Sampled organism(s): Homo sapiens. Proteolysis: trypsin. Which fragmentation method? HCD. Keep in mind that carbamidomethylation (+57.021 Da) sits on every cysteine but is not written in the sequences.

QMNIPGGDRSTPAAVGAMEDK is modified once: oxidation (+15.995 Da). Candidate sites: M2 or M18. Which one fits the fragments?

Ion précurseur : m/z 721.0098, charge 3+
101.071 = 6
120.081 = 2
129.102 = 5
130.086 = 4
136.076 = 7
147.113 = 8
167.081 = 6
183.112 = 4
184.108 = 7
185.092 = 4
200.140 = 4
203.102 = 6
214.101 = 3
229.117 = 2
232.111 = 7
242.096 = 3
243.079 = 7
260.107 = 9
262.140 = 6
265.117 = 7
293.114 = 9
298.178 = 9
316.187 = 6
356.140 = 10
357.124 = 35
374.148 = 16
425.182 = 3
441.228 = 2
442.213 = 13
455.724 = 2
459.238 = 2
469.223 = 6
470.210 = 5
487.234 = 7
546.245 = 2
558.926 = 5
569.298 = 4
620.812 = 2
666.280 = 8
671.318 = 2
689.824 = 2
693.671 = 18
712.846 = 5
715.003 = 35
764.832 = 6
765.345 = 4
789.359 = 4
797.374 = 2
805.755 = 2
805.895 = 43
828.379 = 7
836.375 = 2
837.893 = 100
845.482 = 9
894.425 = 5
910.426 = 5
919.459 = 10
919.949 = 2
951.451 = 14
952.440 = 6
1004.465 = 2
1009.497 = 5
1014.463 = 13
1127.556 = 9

When tested against b3 at 374.148, y17^2 at 837.893 and y19^2 at 951.451, the placement at M18 holds and the placement at M2 does not. The site is M18, that is, QMNIPGGDRSTPAAVGAM(+15.99)EDK.

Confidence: 99%
Explained peaks: a1 101.071 | y1-H2O 129.102 | y1-NH3 130.086 | y1 147.113 | a2 232.111 | b2-H2O 242.096 | b2-NH3 243.079 | b2 260.107 | y2 262.140 | b3-H2O 356.140 | b3-NH3 357.124 | b3 374.148 | a4 459.238 | b4-H2O 469.223 | b4-NH3 470.210 | b4 487.234 | y6 666.280 | b14-H2O^2 689.824 | parent-H2O^3 715.003 | y7 765.345 | y16^2 789.359 | y17-CH4SO^2 805.895 | y8 836.375 | y17^2 837.893 | y18^2 894.425 | y19-CH4SO^2 919.459 | y19^2 951.451 | b9-NH3 952.440 | y10 1004.465